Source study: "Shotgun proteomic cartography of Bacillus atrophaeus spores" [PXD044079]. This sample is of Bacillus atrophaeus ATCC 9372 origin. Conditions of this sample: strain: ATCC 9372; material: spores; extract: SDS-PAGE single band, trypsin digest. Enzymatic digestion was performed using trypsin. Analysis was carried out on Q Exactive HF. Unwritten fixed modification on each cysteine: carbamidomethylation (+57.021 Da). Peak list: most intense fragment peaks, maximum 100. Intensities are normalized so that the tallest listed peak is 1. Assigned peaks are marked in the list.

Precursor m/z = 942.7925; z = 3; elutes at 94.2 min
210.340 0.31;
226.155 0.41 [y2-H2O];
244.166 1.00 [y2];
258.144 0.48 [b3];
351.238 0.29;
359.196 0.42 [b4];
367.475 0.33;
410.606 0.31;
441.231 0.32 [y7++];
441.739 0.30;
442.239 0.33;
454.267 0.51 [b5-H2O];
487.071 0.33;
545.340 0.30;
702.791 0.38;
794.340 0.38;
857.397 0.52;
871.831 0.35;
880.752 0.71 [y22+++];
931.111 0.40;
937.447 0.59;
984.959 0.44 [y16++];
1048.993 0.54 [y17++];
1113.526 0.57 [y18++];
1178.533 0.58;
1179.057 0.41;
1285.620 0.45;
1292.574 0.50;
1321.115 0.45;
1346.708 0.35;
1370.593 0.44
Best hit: SVATLEEKNELQDEMIDRFGNYPK
Probability: 0.90
Could also be: -
Mods: none | Elemental formula: C122H192N32O43S | Calculated mass: 2825.3542 Da | Share of listed intensity explained: 39% | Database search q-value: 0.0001 | Protein's organism: Bacillus atrophaeus | Residues the ladder does not order: S1-V2, L5-E6, N9-D17, R18-Y22, P23-K24